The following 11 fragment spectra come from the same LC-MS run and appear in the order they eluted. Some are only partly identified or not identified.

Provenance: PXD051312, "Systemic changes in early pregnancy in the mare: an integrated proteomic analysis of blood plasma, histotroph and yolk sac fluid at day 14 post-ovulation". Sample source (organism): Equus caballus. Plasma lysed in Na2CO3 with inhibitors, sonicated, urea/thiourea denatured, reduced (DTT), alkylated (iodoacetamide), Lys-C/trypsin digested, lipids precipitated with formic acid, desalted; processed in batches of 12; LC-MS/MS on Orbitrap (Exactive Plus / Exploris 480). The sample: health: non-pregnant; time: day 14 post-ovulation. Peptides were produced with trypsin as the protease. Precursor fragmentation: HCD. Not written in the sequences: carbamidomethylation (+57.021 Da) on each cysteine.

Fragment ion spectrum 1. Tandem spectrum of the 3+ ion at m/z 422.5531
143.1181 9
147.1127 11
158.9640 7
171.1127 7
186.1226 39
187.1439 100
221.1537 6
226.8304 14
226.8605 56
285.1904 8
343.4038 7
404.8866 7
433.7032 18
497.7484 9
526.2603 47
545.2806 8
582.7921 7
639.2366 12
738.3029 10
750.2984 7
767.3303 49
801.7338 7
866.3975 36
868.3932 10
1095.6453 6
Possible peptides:
1. TLGKVGSRCCK - 99%
Calculated mass: 1264.6380 Da
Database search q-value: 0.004
Annotation:
ion	m/z
int LG-CO	143.1181
y1	147.1127
int LG	171.1127
int GK	186.1226
a2	187.1439
int GKV	285.1904
y7^2+	433.7032
y8^2+	497.7484
y9^2+	526.2603
y6-NH3	750.2984
y6	767.3303
y7	866.3975

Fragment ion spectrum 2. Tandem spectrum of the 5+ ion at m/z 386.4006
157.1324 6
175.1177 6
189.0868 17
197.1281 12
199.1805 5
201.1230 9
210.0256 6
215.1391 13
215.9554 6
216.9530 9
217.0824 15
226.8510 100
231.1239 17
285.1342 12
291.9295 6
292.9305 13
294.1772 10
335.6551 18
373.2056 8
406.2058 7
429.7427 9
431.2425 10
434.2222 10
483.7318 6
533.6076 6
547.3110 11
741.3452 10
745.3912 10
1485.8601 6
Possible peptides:
1. SEIAHRFNDLGEKHFK - 90%
Calculated mass: 1926.9700 Da
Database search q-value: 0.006
Annotation:
ion	m/z
a2	189.0868
b2	217.0824
y2	294.1772
y6^2+	373.2056
y7^2+	429.7427
y3	431.2425
y13^3+	533.6076
y6	745.3912

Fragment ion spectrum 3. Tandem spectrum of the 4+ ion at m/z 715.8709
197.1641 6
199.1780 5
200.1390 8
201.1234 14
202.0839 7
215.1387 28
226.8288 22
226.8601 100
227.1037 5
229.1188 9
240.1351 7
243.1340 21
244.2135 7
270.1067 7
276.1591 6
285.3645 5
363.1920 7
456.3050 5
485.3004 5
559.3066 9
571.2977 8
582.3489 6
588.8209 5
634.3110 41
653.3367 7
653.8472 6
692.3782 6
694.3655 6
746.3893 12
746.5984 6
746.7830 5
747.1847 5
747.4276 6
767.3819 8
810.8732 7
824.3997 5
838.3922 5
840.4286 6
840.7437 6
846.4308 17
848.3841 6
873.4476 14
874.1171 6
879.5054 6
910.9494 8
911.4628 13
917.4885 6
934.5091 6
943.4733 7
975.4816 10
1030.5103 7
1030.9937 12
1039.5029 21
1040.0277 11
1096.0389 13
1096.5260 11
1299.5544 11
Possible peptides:
1. LEVEAKIQEEGTEVELTGRGSSEITR - 90%
Calculated mass: 2859.4462 Da
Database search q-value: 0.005
Annotation:
ion	m/z
a2	215.1387
b2	243.1340
y11^2+	588.8209
y12^2+	653.3367
y13-NH3^2+	694.3655
y14^2+	767.3819
y23^3+	840.4286
y16^2+	846.4308
y24^3+	873.4476
y17^2+	910.9494
y18^2+	975.4816
y19-H2O^2+	1030.5103
y19-NH3^2+	1030.9937
y19^2+	1039.5029
y20^2+	1096.0389

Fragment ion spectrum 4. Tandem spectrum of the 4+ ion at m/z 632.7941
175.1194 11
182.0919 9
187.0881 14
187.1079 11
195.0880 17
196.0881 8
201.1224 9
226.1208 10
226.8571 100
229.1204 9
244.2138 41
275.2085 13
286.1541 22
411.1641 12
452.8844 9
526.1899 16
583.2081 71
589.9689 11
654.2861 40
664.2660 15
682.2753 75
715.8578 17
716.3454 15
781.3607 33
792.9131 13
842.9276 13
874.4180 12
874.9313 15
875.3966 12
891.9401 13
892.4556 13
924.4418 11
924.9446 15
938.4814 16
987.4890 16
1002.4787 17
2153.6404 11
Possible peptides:
1. HGTDDGVVWMNWKGSWYSM[+15.9949]KK - 85%
Calculated mass: 2527.1413 Da
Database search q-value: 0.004
Annotation:
ion	m/z
b2	195.0880
y2	275.2085
b4	411.1641
b5	526.1899
b6	583.2081
a7	654.2861
b7-H2O	664.2660
b7	682.2753
y11^2+	715.8578
b8	781.3607
y13^2+	874.4180
y8-CH4SO	938.4814
y8	1002.4787

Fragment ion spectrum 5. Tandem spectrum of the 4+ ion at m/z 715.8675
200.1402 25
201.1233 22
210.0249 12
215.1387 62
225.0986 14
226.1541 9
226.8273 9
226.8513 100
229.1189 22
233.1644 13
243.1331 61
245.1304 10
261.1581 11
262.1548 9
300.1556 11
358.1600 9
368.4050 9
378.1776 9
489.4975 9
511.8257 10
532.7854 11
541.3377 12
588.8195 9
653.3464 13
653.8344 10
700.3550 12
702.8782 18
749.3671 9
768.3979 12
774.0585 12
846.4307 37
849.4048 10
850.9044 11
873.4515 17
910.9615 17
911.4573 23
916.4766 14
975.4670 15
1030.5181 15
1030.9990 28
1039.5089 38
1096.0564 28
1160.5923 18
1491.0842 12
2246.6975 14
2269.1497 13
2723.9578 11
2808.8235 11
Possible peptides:
1. LEVEAKIQEEGTEVELTGRGSSEITR - 90%
Calculated mass: 2859.4462 Da
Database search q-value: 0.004
Annotation:
ion	m/z
int AK	200.1402
int EV-CO	201.1233
a2	215.1387
int EV	229.1189
b2	243.1331
int VEA	300.1556
int EVE	358.1600
y11^2+	588.8195
y12^2+	653.3464
y13^2+	702.8782
y7	749.3671
y16^2+	846.4307
y24^3+	873.4515
y17^2+	910.9615
y17^2+ 13C	911.4573
y25^3+	916.4766
y18^2+	975.4670
y19-H2O^2+	1030.5181
y19-NH3^2+	1030.9990
y19^2+	1039.5089
y20^2+	1096.0564

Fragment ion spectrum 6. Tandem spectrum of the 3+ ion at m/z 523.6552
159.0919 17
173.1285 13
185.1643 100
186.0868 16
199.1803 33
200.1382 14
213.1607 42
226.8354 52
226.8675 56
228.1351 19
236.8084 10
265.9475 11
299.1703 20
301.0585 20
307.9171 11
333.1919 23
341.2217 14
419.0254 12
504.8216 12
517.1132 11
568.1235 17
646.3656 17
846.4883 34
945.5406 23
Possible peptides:
1. LVLLNAVSLNAKWK - 90%
Calculated mass: 1567.9450 Da
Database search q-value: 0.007
Annotation:
ion	m/z
imm(W)	159.0919
a2	185.1643
int NA	186.0868
int AK	200.1382
b2	213.1607
int LN	228.1351
int LNA	299.1703
y2	333.1919
y5	646.3656
y7	846.4883
y8	945.5406

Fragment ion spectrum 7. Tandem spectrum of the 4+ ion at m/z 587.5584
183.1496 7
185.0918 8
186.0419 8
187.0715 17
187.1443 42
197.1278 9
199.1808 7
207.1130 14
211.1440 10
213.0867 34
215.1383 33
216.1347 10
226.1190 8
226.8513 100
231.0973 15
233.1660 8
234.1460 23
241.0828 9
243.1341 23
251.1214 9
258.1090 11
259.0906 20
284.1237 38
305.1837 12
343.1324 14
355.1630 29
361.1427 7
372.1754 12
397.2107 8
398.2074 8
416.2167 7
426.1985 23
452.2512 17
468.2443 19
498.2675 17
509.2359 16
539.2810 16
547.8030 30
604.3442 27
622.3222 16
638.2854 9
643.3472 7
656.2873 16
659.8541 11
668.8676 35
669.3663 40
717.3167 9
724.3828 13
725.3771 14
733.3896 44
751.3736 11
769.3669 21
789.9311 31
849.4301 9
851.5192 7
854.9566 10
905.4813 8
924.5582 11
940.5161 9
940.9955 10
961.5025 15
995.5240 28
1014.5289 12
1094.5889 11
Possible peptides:
1. LPDAAATELEELVGKRSDFASK - 99%
Calculated mass: 2346.2067 Da
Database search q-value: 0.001
Annotation:
ion	m/z
a2	183.1496
b2	211.1440
y2-H2O	216.1347
y2	234.1460
int DAA	258.1090
int PDA	284.1237
y3	305.1837
int PDAA	355.1630
int ELE	372.1754
b4	397.2107
int PDAAA	426.1985
y4	452.2512
b5	468.2443
y9^2+	498.2675
b6	539.2810
y10^2+	547.8030
y11^2+	604.3442
b7-H2O	622.3222
y12-H2O^2+	659.8541
y12^2+	668.8676
y12^2+ 13C	669.3663
y13-H2O^2+	724.3828
y13^2+	733.3896
b8-H2O	751.3736
b8	769.3669
y14^2+	789.9311
y9	995.5240
y10	1094.5889

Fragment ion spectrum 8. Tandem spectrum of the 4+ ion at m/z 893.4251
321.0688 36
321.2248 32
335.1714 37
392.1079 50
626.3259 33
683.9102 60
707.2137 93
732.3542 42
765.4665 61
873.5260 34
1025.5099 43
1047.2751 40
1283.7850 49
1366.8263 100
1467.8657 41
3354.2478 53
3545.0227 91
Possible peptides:
1. CCAEADPPACYATVFDQFTPLVEEPKSLVKK - 60%
Annotation:
ion	m/z
b2	321.0688
b3	392.1079
y12^2+	683.9102
b6	707.2137
y12	1366.8263
y13	1467.8657

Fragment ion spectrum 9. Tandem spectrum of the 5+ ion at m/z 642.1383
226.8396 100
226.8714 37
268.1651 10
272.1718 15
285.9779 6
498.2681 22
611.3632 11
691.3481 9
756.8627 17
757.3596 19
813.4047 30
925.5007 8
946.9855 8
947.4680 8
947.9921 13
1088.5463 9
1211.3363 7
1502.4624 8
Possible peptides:
1. KSCHTGLGRSAGWNIPIGLLYWQLPEPR - 90%
Calculated mass: 3205.6607 Da
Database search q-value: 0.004
Annotation:
ion	m/z
int PIG	268.1651
y2	272.1718
y4	498.2681
b14^2+	756.8627
b14^2+ 13C	757.3596
b15^2+	813.4047
y7	925.5007
b18^2+	946.9855
y8	1088.5463

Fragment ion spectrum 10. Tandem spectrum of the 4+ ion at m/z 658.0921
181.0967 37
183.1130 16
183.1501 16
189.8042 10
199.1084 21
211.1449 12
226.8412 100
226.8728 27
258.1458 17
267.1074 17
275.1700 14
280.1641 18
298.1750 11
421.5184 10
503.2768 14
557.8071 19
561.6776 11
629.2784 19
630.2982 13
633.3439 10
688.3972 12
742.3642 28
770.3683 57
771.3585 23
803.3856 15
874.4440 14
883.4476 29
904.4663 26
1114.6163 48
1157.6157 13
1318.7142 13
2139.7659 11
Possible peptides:
1. HEFGWILPTVMGFPLSEGKLDQK - 90%
Calculated mass: 2628.3410 Da
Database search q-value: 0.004
Annotation:
ion	m/z
y2-NH3	258.1458
b2	267.1074
y2	275.1700
int PTV-H2O	280.1641
int PTV	298.1750
y4	503.2768
y10^2+	557.8071
y6	688.3972
a6	742.3642
b6	770.3683
b7	883.4476
y8	904.4663
y10	1114.6163
y12	1318.7142

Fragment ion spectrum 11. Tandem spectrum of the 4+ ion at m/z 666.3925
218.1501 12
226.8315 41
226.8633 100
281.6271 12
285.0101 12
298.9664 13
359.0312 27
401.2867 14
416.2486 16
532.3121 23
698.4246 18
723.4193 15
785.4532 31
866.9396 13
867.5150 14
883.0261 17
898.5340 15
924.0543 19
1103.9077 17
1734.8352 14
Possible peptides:
1. ISRLLDSLPADARLVLLNAVSLNAK - 90%
Calculated mass: 2661.5541 Da
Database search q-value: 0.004
Annotation:
ion	m/z
y2	218.1501
y5	532.3121
b6	698.4246
b7	785.4532
b16^2+	867.5150
y17^2+	883.0261
b8	898.5340
b17^2+	924.0543